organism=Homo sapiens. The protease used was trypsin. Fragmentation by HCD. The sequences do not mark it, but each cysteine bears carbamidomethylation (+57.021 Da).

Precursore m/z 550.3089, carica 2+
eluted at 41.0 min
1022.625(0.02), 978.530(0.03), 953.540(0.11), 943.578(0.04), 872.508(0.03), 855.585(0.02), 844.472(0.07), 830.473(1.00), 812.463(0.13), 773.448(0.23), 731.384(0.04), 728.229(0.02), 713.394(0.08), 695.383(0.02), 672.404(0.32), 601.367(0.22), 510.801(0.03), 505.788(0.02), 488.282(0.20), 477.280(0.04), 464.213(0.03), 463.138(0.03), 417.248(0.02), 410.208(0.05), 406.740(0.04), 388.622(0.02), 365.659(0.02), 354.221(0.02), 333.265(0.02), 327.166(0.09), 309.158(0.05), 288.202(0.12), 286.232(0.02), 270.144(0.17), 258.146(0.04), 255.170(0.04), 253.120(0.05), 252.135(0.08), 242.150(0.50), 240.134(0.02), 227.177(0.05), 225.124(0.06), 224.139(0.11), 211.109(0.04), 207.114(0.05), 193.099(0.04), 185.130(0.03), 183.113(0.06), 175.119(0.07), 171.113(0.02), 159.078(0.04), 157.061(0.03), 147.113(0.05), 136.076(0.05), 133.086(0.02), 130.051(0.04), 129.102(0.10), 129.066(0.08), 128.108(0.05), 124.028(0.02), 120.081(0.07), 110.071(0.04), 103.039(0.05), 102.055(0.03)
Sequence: (ac)-NLGTALAELR
Probability: 99%
Modifications: acetylation on the N-terminus; Elemental formula: C47H82N14O16; Theoretical neutral mass: 1098.6033 Da; Error: -0.1 ppm; Bond coverage: 9 of 9; Protein match: Talin-1 (TLN1, Q9Y490); Residues whose order the peaks leave open: none
Peak labels: y8 (830.473); a2 (242.150); y6 (672.404); y7 (773.448); y5 (601.367); y4 (488.282); b2 (270.144); y8-H2O (812.463); y2 (288.202); b3 (327.166); a1 (129.066); b2-H2O (252.135); y1 (175.119); b3-H2O (309.158); b2-NH3 (253.120); b4-H2O (410.208); GT internal (159.078); E immonium (102.055); b1 (157.061); AL internal (185.130); LG internal (171.113); y3 (417.248)